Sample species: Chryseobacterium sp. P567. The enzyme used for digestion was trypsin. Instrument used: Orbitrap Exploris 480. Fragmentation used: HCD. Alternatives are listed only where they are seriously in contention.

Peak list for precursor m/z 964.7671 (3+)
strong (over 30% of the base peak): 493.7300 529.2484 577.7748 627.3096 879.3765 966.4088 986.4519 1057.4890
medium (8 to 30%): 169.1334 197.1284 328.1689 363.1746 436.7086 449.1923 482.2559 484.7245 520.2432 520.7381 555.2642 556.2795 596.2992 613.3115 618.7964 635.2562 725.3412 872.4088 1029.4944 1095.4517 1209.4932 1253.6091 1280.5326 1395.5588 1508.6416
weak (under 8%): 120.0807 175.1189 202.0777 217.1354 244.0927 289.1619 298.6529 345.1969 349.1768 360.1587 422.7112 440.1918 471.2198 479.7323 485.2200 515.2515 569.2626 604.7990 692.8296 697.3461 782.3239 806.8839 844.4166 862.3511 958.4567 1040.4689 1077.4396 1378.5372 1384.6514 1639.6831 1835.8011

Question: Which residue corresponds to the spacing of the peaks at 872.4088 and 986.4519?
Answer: The residue matching the gap of 114.0431 is asparagine (N), residue mass 114.0429.

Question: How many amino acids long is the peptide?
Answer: Residue count: 23.

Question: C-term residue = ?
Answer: Arginine, written R.

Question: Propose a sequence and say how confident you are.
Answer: (tmt)-DHNEFNAPVMLDANESPFGEC(cam)NR
Certainty: very strong, 99%
Competing matches: none

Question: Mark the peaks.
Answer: imm F 120.0807; int. PV-28 169.1334; y_1 175.1189; int. PV 197.1284; int. NE 244.0927; y_2 289.1619; b_3^2 298.6529; int. PVM 328.1689; b_1 345.1969; int. MLD 360.1587; b_4^2 363.1746; b_5^2 436.7086; y_7^2 440.1918; y_3 449.1923; b_2 482.2559; b_6-18^2 484.7245; b_6-17^2 485.2200; b_6^2 493.7300; b_7-18^2 520.2432; b_7-17^2 520.7381; b_7^2 529.2484; int. PVMLD 556.2795; b_8-17^2 569.2626; b_8^2 577.7748; b_3 596.2992; b_9-17^2 618.7964; b_9^2 627.3096; y_5 635.2562; b_10^2 692.8296; a_4 697.3461; b_4 725.3412; y_6 782.3239; b_12^2 806.8839; a_5 844.4166; y_7-17 862.3511; b_5 872.4088; y_7 879.3765; a_6 958.4567; y_8 966.4088; b_6 986.4519; a_7 1029.4944; b_7-17 1040.4689; b_7 1057.4890; y_9-18 1077.4396; y_9 1095.4517; y_10 1209.4932; b_9 1253.6091; y_11 1280.5326; y_12-17 1378.5372; b_10 1384.6514; y_12 1395.5588; y_13 1508.6416; y_14 1639.6831; y_16 1835.8011